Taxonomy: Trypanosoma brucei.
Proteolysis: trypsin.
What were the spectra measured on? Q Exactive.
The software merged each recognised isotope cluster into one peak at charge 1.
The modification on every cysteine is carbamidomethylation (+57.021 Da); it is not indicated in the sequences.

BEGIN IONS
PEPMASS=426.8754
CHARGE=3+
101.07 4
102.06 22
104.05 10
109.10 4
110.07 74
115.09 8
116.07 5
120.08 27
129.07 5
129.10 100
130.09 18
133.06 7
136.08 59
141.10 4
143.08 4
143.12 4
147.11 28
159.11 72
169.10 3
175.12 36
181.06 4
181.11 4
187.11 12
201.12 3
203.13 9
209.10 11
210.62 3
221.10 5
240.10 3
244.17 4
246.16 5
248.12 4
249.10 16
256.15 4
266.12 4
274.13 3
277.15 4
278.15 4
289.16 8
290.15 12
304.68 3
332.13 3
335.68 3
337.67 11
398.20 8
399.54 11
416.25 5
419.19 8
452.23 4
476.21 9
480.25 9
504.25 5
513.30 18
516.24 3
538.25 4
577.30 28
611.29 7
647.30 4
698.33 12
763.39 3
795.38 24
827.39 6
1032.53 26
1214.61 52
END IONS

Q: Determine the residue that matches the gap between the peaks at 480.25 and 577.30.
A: Measured gap 97.05 versus residue mass 97.05: a match to proline (P).

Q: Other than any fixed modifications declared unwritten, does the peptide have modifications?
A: Yes. Modification(s): oxidation on M9.

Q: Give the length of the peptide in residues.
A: Residue count: 11.

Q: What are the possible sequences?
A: SVQHSYPSM[+15.9949]VK
Confidence in the match: 0.95
Could also be: none in contention

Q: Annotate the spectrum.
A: 147.11 y1, 480.25 y4, 577.30 y5, 289.16 y5++, 827.39 y7, 187.11 b2, 452.23 b4, 129.10 y1-H2O, 130.09 y1-NH3, 416.25 y4-CH4SO, 513.30 y5-CH4SO, 538.25 y9-NH3++, 169.10 b2-H2O, 159.11 a2, 332.13 internal-PSM[+15.9949], 101.07 immonium Q, 104.05 immonium M, 110.07 immonium H, 136.08 immonium Y